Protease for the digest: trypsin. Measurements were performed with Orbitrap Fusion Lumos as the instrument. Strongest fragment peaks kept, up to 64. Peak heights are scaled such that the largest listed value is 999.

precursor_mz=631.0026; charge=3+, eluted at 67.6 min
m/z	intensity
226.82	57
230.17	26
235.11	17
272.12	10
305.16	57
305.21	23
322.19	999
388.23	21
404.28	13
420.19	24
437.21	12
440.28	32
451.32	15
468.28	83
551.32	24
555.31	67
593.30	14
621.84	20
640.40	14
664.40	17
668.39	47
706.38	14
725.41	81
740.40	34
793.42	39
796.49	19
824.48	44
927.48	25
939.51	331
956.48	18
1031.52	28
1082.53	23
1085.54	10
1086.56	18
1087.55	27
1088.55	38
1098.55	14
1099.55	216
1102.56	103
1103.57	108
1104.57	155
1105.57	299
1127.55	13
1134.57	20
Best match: [TMTpro]-VM[Oxidation]ILDSGDPNGPLSR
Match probability: 90%
Alternative assignments: -
Mods: a TMTpro tag on the N-terminus and oxidation on M2
Elemental formula: C74[13C]7H136N20[15N]2O27S
Mass error: +1.0 ppm
Explained peaks: y(7) 740.40; b(1) 404.28; b(2) 551.32; b(3) 664.40; cleaved tag 305.21
Apparently also in the isolation window: [TMTpro]-YSLGVDFR, 2+, precursor 630.85. Ions: y(2) 322.19; y(3) 437.21; b(2) 555.31; y(5) 593.30; b(3) 668.39; b(4) 725.41; y(7) 793.42; b(5) 824.48; b(6) 939.51